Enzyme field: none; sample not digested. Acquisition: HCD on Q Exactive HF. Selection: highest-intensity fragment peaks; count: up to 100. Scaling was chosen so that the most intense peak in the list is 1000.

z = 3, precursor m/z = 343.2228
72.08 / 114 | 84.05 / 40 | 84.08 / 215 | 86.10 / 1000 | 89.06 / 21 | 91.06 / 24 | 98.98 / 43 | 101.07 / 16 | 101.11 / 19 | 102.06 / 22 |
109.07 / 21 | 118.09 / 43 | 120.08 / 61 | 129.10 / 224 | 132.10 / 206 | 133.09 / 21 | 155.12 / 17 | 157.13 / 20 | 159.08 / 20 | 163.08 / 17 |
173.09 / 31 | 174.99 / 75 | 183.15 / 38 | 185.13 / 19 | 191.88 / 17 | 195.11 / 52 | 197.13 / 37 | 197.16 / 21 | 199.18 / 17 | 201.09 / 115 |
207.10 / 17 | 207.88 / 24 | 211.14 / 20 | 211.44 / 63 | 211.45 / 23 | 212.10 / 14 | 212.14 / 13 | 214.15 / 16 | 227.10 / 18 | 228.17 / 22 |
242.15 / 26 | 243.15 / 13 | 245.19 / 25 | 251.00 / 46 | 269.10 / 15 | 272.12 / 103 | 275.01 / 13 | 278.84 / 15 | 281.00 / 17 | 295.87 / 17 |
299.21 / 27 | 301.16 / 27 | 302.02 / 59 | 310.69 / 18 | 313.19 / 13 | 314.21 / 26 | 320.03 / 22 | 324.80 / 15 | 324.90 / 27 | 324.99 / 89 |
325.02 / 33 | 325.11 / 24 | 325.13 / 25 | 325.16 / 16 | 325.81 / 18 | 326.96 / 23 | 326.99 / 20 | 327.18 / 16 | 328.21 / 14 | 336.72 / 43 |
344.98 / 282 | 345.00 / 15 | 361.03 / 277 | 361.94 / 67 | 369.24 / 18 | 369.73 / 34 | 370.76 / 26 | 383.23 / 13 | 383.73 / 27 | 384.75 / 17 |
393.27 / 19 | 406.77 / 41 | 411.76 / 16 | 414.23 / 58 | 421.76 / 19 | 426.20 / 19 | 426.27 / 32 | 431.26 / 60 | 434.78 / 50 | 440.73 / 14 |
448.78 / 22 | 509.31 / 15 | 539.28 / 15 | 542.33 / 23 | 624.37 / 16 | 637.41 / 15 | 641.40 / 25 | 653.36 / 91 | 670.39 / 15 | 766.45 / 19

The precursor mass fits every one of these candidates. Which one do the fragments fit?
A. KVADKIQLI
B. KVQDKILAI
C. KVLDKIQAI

A: KVADKIQLI. Count of matched b and y ions: 8 for A, 4 for B and 3 for C.

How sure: 0.99
Fragment assignments: 72.08 -> Imm-V | 84.05 -> Imm-Q-NH3 | 84.08 -> Imm-K-NH3 | 86.10 -> Imm-L/I | 101.07 -> Imm-Q | 101.11 -> a_1 | 132.10 -> y_1 | 211.14 -> b_2-NH3 | 228.17 -> b_2 | 245.19 -> y_2 | 299.21 -> b_3 | 328.21 -> b_6++ | 383.23 -> b_7-H2O++ | 383.73 -> b_7-NH3++ | 414.23 -> b_4 | 448.78 -> b_8++ | 542.33 -> b_5 | 637.41 -> b_6-H2O | 766.45 -> b_7-NH3